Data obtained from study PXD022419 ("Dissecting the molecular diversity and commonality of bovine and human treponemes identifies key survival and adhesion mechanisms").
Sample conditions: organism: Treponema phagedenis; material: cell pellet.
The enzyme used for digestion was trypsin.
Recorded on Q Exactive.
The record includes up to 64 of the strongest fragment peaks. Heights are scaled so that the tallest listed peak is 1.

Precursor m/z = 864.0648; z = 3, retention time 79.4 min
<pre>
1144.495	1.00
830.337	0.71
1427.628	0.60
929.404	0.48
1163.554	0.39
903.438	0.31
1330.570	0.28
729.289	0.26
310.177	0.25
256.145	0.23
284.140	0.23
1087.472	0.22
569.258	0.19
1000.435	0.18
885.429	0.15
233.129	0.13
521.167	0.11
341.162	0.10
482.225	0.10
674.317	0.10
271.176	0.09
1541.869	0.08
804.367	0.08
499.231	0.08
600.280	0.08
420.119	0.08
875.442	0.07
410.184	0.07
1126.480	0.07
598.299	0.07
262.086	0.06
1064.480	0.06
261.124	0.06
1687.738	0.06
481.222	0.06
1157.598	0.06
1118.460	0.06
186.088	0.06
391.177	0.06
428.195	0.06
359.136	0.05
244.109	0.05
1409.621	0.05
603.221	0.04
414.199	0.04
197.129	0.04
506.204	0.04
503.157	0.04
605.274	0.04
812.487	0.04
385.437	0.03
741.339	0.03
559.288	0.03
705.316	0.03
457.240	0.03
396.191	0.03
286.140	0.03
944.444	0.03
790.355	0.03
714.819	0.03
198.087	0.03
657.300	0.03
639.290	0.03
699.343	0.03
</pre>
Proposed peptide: GAGIDWGFVPYPWGSAVTC(cam)SGDYK
Conf.: 99%
Also possible: none found
PTMs: carbamidomethylation on C19; Chemical formula: C120H164N28O35S; Monoisotopic mass: 2589.1635 Da; Precursor mass error: +3.5 ppm; Intensity explained: 86%; Backbone bonds with an ion: 17 of 23; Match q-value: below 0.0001; Order taken from the database: G1-G3, I4-D5, P10-Y11, G21-D22, Y23-K24
Annotation: y2 (310.177) | y4 (482.225) | y5 (569.258) | y6 (729.289) | y7 (830.337) | y8 (929.404) | y9 (1000.435) | y10 (1087.472) | y11 (1144.495) | y12 (1330.570) | y13 (1427.628) | y15 (1687.738) | b3 (186.088) | b5 (414.199) | b6 (600.280) | b7 (657.300) | b8 (804.367) | b9 (903.438) | b11 (1163.554) | y11-H2O (1126.480) | y13-H2O (1409.621) | y13-H2O^2 (705.316) | b5-H2O (396.191) | b7-H2O (639.290) | b9-H2O (885.429) | a9 (875.442) | int VP (197.129) | int PY-CO (233.129) | int WG (244.109) | int PW-CO (256.145) | int PY (261.124) | int TC(cam) (262.086) | int PW (284.140) | int GID (286.140) | int PWG (341.162) | int DWG (359.136) | int WGF (391.177) | int C(cam)SGD (420.119) | int PWGS (428.195) | int PWGSA (499.231) | int DWGF (506.204) | int PWGSAV (598.299)